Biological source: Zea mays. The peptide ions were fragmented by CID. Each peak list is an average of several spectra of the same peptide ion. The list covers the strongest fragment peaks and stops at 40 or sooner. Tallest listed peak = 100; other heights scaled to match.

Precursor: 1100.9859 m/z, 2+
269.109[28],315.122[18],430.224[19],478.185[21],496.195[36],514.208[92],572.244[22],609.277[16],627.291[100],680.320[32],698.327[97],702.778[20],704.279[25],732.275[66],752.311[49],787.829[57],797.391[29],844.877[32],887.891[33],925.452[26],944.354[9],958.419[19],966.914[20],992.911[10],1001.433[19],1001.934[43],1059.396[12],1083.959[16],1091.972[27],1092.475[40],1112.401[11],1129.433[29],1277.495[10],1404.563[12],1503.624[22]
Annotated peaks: y2 +SY at 269.109 | y5 +SGT at 514.208 | y6 +L at 627.291 | y7 +A at 698.327 | y8 +V at 797.391 | y9 +Q at 925.452 | b4 at 572.244 | b5 +C[+57.0215] at 732.275 | b7 +PD at 944.354 | b9 +NA at 1129.433 | b11 +FQ at 1404.563 | b12 +V at 1503.624 | y5-H2O at 496.195 | y6-H2O at 609.277 | y7-H2O at 680.320 | b9-NH3 at 1112.401 | a5 at 704.279 | p-H2O(2+) at 1091.972 | p-NH3(2+) at 1092.475
Possible sequences:
  FFYNC[+57.0215]PDNAFQVALSGTSY, confident
Molecular formula: C101H137N23O31S; Calculated mass: 2199.9572 Da; Explained intensity: 64%